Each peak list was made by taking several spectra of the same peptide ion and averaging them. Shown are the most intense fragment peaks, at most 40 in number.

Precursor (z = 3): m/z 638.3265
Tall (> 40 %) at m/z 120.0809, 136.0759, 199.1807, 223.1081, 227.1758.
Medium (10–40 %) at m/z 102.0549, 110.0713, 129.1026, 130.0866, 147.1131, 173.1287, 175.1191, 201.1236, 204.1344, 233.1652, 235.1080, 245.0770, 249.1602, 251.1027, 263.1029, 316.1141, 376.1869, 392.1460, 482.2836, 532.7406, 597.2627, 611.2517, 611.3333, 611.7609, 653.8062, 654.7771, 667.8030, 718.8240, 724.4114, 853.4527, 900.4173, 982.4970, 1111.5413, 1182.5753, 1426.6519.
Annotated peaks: 175.1191 y1, 482.2836 y4, 611.3333 y5, 724.4114 y6, 853.4527 y7, 982.4970 y8, 1111.5413 y9, 1182.5753 y10, 1426.6519 y12, 227.1758 b2, 199.1807 a2, 235.1080 int(FD-CO), 245.0770 int(DE), 263.1029 int(FD), 316.1141 int(DEA), 376.1869 int(LFD), 392.1460 int(FDE), 102.0549 imm E, 110.0713 imm H, 120.0809 imm F
Call: ILLFDEAEEELEGHLR
Confidence in the match: confident
Modified residues: none
Chemical formula: C85H133N21O29
Monoisotopic mass: 1911.9578 Da
Intensity explained: 56%
Protein's organism: Escherichia coli
Residues the ladder does not order: L3-F4, D5-E6, G13-L15

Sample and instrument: The sample was taken from Escherichia coli. Fragmentation | HCD.